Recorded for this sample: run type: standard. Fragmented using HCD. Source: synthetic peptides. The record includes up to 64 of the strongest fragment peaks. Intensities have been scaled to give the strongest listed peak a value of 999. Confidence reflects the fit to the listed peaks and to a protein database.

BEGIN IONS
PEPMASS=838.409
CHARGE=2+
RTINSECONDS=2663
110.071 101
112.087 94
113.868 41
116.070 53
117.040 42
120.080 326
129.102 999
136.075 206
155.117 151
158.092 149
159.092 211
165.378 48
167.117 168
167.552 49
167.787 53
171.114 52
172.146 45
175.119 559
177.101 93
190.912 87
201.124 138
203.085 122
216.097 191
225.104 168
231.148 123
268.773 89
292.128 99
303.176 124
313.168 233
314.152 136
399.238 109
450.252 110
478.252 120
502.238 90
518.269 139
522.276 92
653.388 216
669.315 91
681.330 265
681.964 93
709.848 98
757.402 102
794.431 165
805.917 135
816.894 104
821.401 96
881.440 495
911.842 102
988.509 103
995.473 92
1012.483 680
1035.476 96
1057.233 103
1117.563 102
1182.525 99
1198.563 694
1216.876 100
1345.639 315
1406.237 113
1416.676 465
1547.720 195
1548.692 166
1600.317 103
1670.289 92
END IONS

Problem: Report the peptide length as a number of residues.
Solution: Its length is 13 residues.

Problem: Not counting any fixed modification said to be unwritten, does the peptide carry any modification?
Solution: None.

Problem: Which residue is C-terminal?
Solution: The residue is arginine (R).

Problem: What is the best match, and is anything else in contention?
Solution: KMAFWMSLYQSQR
How sure: 99%
Close rivals: none in contention

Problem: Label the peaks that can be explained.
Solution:
112.087 imm. R-NH3
120.080 imm. F
136.075 imm. Y
158.092 y_1-NH3
159.092 imm. W
175.119 y_1
201.124 int SL
203.085 int MA
216.097 int QS
292.128 int YQ
303.176 y_2
313.168 b_3-H2O
314.152 b_3-NH3
450.252 a_4
478.252 b_4
518.269 y_4
681.330 y_5
794.431 y_6
881.440 y_7
995.473 b_8
1012.483 y_8
1198.563 y_9
1345.639 y_10
1416.676 y_11
1547.720 y_12

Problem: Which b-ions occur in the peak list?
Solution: b4 and b8.

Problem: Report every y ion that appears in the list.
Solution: y1, y2, y4, y5, y6, y7, y8, y9, y10, y11 and y12.